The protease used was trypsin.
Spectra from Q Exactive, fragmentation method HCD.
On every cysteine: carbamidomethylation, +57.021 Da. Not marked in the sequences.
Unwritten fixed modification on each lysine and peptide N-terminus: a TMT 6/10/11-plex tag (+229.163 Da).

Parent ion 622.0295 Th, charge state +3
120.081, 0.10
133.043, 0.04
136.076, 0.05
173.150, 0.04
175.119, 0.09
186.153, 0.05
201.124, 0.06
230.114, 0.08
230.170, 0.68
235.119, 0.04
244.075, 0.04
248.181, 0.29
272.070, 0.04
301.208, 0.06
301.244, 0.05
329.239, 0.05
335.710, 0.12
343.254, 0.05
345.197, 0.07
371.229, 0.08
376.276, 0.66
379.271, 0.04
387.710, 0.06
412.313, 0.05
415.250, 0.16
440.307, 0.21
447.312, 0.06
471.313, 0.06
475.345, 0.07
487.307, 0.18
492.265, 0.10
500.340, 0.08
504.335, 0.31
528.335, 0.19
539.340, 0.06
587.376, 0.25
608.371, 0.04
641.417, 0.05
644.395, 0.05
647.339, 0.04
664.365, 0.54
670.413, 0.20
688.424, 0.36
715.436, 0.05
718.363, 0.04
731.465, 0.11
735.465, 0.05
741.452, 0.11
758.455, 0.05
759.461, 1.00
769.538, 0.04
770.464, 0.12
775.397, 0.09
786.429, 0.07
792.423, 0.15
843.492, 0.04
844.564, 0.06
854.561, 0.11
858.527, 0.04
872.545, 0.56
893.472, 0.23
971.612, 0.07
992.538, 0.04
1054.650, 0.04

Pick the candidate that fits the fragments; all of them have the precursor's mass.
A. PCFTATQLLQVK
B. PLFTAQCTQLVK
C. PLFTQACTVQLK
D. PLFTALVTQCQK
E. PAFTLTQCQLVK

PLFTALVTQCQK (D).

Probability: 0.98
Matched peaks:
120.081  immonium F
133.043  immonium C(cam)
201.124  int(VT)
230.114  int(TQ)
230.170  intact tag
376.276  y1
412.313  a2
440.307  b2
487.307  y2-NH3
504.335  y2
587.376  b3
647.339  y3-NH3
664.365  y3
670.413  b4-H2O
688.424  b4
731.465  a5
741.452  b5-H2O
759.461  b5
775.397  y4-NH3
792.423  y4
872.545  b6
893.472  y5
971.612  b7
992.538  y6
1054.650  b8-H2O